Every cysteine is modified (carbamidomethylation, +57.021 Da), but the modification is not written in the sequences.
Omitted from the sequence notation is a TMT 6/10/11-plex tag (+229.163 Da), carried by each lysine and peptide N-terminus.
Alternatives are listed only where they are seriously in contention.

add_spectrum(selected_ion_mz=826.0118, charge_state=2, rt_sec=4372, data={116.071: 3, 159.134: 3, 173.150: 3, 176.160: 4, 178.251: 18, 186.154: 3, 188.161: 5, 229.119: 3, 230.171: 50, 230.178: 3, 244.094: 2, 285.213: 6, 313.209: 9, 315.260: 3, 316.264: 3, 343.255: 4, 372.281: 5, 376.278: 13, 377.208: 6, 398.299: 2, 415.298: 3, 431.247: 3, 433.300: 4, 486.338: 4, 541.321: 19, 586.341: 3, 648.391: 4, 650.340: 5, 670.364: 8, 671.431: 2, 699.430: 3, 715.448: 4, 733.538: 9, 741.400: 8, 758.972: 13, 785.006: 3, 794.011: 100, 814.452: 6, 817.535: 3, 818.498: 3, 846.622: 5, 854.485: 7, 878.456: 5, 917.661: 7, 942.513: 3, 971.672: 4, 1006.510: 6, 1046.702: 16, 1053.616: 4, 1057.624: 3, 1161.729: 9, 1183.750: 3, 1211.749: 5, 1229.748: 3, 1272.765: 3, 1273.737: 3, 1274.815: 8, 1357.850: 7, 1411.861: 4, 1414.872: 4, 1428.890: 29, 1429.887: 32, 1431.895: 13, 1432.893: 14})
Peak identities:
m/z 794.01: p-CH4SO²⁺
m/z 230.17: whole tag
m/z 541.32: b3-CH4SO
m/z 1046.70: y5
m/z 376.28: y1
m/z 1161.73: y6
m/z 733.54: y2
m/z 670.36: b4-CH4SO
m/z 741.40: b5-CH4SO
m/z 1274.82: y7
m/z 854.49: b6-CH4SO
m/z 917.66: y4
m/z 377.21: b1
m/z 846.62: y3
m/z 1211.75: b7-CH4SO
Matches: {"M(ox)LDEALKK": 0.90}
Elemental formula: C65[13C]12H134N13[15N]3O20S
Calculated monoisotopic mass: 1649.9995 Da
Share of listed intensity explained: 49%
Bond coverage: 7 of 7
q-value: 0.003
Source protein: Ribosomal protein L7AE family protein (Dhaf_0416, B8G1W0)
Measured neutral mass: 1650.009 Da
Order not fixed by the main ion series: none

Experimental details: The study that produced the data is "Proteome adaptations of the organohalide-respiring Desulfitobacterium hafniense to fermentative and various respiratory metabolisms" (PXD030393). This sample is of Desulfitobacterium hafniense DCB-2 origin. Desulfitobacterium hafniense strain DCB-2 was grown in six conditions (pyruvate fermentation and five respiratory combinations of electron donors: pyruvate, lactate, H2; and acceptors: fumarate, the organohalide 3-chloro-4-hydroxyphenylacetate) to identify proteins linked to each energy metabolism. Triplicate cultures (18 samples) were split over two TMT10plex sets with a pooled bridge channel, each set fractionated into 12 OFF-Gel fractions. Conditions of this sample: strain: DCB-2; material: cells; extract: OFF-Gel peptide fraction; fraction: 07. Enzymatic digestion was performed using trypsin. Instrument: Orbitrap Fusion Lumos, HCD.